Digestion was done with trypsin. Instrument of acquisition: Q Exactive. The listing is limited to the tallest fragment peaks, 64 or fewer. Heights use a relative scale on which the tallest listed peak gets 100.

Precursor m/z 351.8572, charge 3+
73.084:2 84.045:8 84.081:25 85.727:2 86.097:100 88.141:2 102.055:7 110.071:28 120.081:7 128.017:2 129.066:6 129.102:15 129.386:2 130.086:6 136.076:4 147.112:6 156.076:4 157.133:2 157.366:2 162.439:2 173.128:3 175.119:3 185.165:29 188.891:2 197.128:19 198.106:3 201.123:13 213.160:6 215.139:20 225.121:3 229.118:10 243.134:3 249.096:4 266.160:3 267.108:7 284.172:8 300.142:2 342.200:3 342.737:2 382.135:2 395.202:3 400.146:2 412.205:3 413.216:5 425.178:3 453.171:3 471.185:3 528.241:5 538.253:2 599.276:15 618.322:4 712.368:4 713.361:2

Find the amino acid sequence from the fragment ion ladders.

Precursor: m/z 351.8572; charge: 3+; neutral mass: 1052.550 Da.

y ladder from the C-terminus, baseline water + proton = 19.018:
y1 147.112: +128.094 = K
y2 284.172: +137.060 = H
y3 413.216: +129.044 = E
y4 528.241: +115.025 = D
y5 599.276: +71.035 = A
y6 712.368: +113.092 = L/I
From the final y ion to the whole peptide (MH+): 341.19 = an open gap

Reading from the N-terminal end, the b series starts at a proton (1.007):
b2 213.160: +212.153 = possibly L/I + V (order not shown)
b3 342.200: +129.040 = E

Sequence with mass gaps: <gap 212.153>ELADEHK. I and L are not distinguished.

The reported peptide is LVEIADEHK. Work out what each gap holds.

LV weighs 212.152, for the gap of 212.153.
Its calculated mass is 1052.550 Da, and the precursor gives 1052.550.

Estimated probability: 0.99
Fragment annotation: 84.045 [imm. E-H2O], 84.081 [imm. K-NH3], 86.097 [imm. L/I], 102.055 [imm. E], 110.071 [imm. H], 129.102 [y1-H2O], 130.086 [y1-NH3], 147.112 [y1], 185.165 [a2], 198.106 [y3-H2O^2+], 201.123 [int VE-CO], 213.160 [b2], 215.139 [int EI-CO], 225.121 [int EI-H2O], 229.118 [int VE], 243.134 [int EI], 249.096 [int EH-H2O], 266.160 [y2-H2O], 267.108 [int EH], 284.172 [y2], 300.142 [y5^2+], 342.200 [b3], 382.135 [int DEH], 395.202 [y3-H2O], 412.205 [y7-H2O^2+], 413.216 [y3], 453.171 [int ADEH], 528.241 [y4], 599.276 [y5], 712.368 [y6]